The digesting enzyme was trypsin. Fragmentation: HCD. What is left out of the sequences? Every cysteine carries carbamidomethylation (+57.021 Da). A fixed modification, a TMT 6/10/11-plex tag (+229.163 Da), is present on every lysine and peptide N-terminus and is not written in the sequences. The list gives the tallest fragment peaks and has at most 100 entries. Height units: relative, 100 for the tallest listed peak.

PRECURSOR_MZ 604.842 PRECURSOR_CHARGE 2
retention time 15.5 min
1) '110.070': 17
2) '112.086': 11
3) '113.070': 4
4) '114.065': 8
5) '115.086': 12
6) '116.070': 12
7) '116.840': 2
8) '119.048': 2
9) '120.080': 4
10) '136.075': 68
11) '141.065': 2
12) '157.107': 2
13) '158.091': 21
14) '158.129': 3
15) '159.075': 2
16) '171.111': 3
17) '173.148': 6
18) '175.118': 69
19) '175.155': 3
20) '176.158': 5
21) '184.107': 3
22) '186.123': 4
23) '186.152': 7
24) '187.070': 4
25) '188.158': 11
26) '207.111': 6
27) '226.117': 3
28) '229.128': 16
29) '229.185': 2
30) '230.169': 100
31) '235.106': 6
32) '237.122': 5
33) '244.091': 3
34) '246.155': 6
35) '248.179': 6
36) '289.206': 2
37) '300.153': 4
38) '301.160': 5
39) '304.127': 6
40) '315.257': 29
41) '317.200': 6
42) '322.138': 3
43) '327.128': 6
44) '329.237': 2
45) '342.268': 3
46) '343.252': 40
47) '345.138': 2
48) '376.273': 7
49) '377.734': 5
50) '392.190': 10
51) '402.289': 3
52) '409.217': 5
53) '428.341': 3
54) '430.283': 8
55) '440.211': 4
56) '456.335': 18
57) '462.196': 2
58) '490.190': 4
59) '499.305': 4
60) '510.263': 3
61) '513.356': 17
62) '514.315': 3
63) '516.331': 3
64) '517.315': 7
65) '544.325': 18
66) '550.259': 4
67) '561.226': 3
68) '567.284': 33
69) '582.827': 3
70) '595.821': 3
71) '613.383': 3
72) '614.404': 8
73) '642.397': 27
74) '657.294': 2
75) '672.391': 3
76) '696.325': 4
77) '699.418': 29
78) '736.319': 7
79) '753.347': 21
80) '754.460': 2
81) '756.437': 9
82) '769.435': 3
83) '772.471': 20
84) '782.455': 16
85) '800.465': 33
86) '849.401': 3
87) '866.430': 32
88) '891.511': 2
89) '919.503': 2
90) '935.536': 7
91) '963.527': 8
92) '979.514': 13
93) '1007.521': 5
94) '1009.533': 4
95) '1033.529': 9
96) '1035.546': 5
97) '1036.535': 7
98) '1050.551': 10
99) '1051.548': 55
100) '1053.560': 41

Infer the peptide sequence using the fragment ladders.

Precursor (2+) at m/z 604.842: neutral mass 1207.669 Da.

Series: y; read from: C-terminus; start: water plus a proton (19.018):
y1 175.118: +156.100 = R
y2 246.155: +71.037 = A
y3 409.217: +163.062 = Y
y4 510.263: +101.046 = T
y5 567.284: +57.021 = G
y6 696.325: +129.041 = E
y7 753.347: +57.022 = G
y8 866.430: +113.083 = L/I
Between the last y ion and the whole peptide (MH+): 342.25 = L/I with the terminal +229.16

b ions: N-terminus first, starting mass one proton (1.007):
b1 343.252: +342.245 = L/I with the terminal +229.16
b2 456.335: +113.083 = L/I
b3 513.356: +57.021 = G
b4 642.397: +129.041 = E
b5 699.418: +57.021 = G
b6 800.465: +101.047 = T
b7 963.527: +163.062 = Y
Delta mass, final b ion to full peptide (MH+ minus water): 227.14 = tentatively A + R, or L/I + N, or Q + V, order unknown

LLGEGTYAR matches; calculated mass 1207.676 Da. Note that the steps do not separate L from I.

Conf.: 99%
Fragment ions:
112.086: immonium R-17
136.075: immonium Y
141.065: int GT-18
157.107: y1-18
158.091: y1-17
159.075: int GT
171.111: int LG
175.118: y1
187.070: int GE
207.111: int YA-28
229.128: y2-17
230.169: cleaved tag
235.106: int YA
244.091: int GEG
246.155: y2
300.153: int LGE
304.127: int GTY-18
315.257: a1
322.138: int GTY
343.252: b1
345.138: int GEGT
392.190: y3-17
409.217: y3
428.341: a2
456.335: b2
510.263: y4
513.356: b3
550.259: y5-17
567.284: y5
614.404: a4
642.397: b4
696.325: y6
699.418: b5
736.319: y7-17
753.347: y7
772.471: a6
782.455: b6-18
800.465: b6
849.401: y8-17
866.430: y8
935.536: a7
963.527: b7